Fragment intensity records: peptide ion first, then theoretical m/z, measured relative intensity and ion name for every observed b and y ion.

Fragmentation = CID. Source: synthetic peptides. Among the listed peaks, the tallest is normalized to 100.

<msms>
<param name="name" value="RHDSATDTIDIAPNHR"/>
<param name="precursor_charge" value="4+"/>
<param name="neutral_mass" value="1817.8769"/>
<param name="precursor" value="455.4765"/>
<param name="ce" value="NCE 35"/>
<peakList>
  <p mz="147.5873" ab="1" assignment="b2^2"/>
  <p mz="156.5926" ab="1" assignment="y2^2"/>
  <p mz="166.0803" ab="1" assignment="b4^3"/>
  <p mz="175.0960" ab="3" assignment="y4^3"/>
  <p mz="175.1190" ab="3" assignment="y1"/>
  <p mz="189.7593" ab="1" assignment="b5^3"/>
  <p mz="205.1008" ab="7" assignment="b3^2"/>
  <p mz="213.6140" ab="1" assignment="y3^2"/>
  <p mz="223.4419" ab="1" assignment="b6^3"/>
  <p mz="248.6168" ab="14" assignment="b4^2"/>
  <p mz="262.1404" ab="42" assignment="y4^2"/>
  <p mz="284.1353" ab="9" assignment="b5^2"/>
  <p mz="294.1673" ab="4" assignment="b2"/>
  <p mz="295.4667" ab="1" assignment="b8^3"/>
  <p mz="297.6590" ab="15" assignment="y5^2"/>
  <p mz="312.1779" ab="6" assignment="y2"/>
  <p mz="312.5068" ab="6" assignment="y8^3"/>
  <p mz="333.1614" ab="3" assignment="b9^3"/>
  <p mz="334.6592" ab="8" assignment="b6^2"/>
  <p mz="346.1893" ab="2" assignment="y9^3"/>
  <p mz="354.2010" ab="29" assignment="y6^2"/>
  <p mz="371.5038" ab="5" assignment="b10^3"/>
  <p mz="384.5316" ab="2" assignment="y10^3"/>
  <p mz="392.1726" ab="14" assignment="b7^2"/>
  <p mz="409.1942" ab="11" assignment="b3"/>
  <p mz="409.1984" ab="11" assignment="b11^3"/>
  <p mz="411.7145" ab="16" assignment="y7^2"/>
  <p mz="418.2142" ab="12" assignment="y11^3"/>
  <p mz="426.2208" ab="6" assignment="y3"/>
  <p mz="432.8775" ab="8" assignment="b12^3"/>
  <p mz="442.6965" ab="25" assignment="b8^2"/>
  <p mz="465.2284" ab="2" assignment="b13^3"/>
  <p mz="468.2565" ab="12" assignment="y8^2"/>
  <p mz="470.9039" ab="1" assignment="y13^3"/>
  <p mz="496.2263" ab="5" assignment="b4"/>
  <p mz="499.2385" ab="5" assignment="b9^2"/>
  <p mz="503.2427" ab="2" assignment="b14^3"/>
  <p mz="509.2462" ab="5" assignment="y14^3"/>
  <p mz="518.7803" ab="21" assignment="y9^2"/>
  <p mz="523.2736" ab="100" assignment="y4"/>
  <p mz="548.9290" ab="7" assignment="b15^3"/>
  <p mz="556.7520" ab="96" assignment="b10^2"/>
  <p mz="567.2634" ab="18" assignment="b5"/>
  <p mz="576.2938" ab="16" assignment="y10^2"/>
  <p mz="594.3107" ab="19" assignment="y5"/>
  <p mz="613.2940" ab="31" assignment="b11^2"/>
  <p mz="626.8177" ab="39" assignment="y11^2"/>
  <p mz="648.8126" ab="12" assignment="b12^2"/>
  <p mz="662.3362" ab="7" assignment="y12^2"/>
  <p mz="668.3110" ab="3" assignment="b6"/>
  <p mz="705.8522" ab="10" assignment="y13^2"/>
  <p mz="707.3947" ab="7" assignment="y6"/>
  <p mz="754.3604" ab="1" assignment="b14^2"/>
  <p mz="763.3657" ab="1" assignment="y14^2"/>
  <p mz="783.3380" ab="3" assignment="b7"/>
  <p mz="822.4217" ab="5" assignment="y7"/>
  <p mz="884.3857" ab="2" assignment="b8"/>
  <p mz="935.5057" ab="1" assignment="y8"/>
  <p mz="997.4697" ab="1" assignment="b9"/>
  <p mz="1112.4967" ab="3" assignment="b10"/>
  <p mz="1296.6179" ab="1" assignment="b12"/>
</peakList>
</msms>

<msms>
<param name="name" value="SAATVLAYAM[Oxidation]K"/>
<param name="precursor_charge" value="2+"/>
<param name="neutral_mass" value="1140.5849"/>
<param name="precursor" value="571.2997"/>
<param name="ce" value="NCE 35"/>
<peakList>
  <p mz="230.1135" ab="5" assignment="b3"/>
  <p mz="294.1482" ab="5" assignment="y2"/>
  <p mz="300.1465" ab="4" assignment="y5^2"/>
  <p mz="331.1612" ab="10" assignment="b4"/>
  <p mz="365.1853" ab="21" assignment="y3"/>
  <p mz="406.2227" ab="1" assignment="y7^2"/>
  <p mz="430.2296" ab="25" assignment="b5"/>
  <p mz="456.7466" ab="3" assignment="y8^2"/>
  <p mz="492.2652" ab="9" assignment="y9^2"/>
  <p mz="528.2487" ab="79" assignment="y4"/>
  <p mz="543.3137" ab="35" assignment="b6"/>
  <p mz="599.2858" ab="63" assignment="y5"/>
  <p mz="614.3508" ab="35" assignment="b7"/>
  <p mz="712.3698" ab="100" assignment="y6"/>
  <p mz="777.4141" ab="10" assignment="b8"/>
  <p mz="811.4382" ab="28" assignment="y7"/>
  <p mz="848.4512" ab="4" assignment="b9"/>
  <p mz="912.4859" ab="16" assignment="y8"/>
  <p mz="983.5230" ab="10" assignment="y9"/>
  <p mz="995.4866" ab="11" assignment="b10"/>
</peakList>
</msms>

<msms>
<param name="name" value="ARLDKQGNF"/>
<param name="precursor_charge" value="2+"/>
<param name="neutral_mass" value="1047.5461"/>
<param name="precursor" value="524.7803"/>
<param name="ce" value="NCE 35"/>
<peakList>
  <p mz="166.0863" ab="17" assignment="y1"/>
  <p mz="228.1455" ab="15" assignment="b2"/>
  <p mz="280.1292" ab="12" assignment="y2"/>
  <p mz="292.6794" ab="2" assignment="b5^2"/>
  <p mz="297.1557" ab="1" assignment="y5^2"/>
  <p mz="337.1506" ab="6" assignment="y3"/>
  <p mz="341.2296" ab="10" assignment="b3"/>
  <p mz="354.6692" ab="18" assignment="y6^2"/>
  <p mz="356.7086" ab="9" assignment="b6^2"/>
  <p mz="385.2194" ab="27" assignment="b7^2"/>
  <p mz="411.2112" ab="20" assignment="y7^2"/>
  <p mz="442.2408" ab="62" assignment="b8^2"/>
  <p mz="456.2565" ab="100" assignment="b4"/>
  <p mz="465.2092" ab="10" assignment="y4"/>
  <p mz="489.2618" ab="6" assignment="y8^2"/>
  <p mz="584.3515" ab="58" assignment="b5"/>
  <p mz="593.3042" ab="26" assignment="y5"/>
  <p mz="708.3311" ab="8" assignment="y6"/>
  <p mz="712.4100" ab="44" assignment="b6"/>
  <p mz="769.4315" ab="28" assignment="b7"/>
  <p mz="821.4152" ab="15" assignment="y7"/>
  <p mz="883.4744" ab="10" assignment="b8"/>
</peakList>
</msms>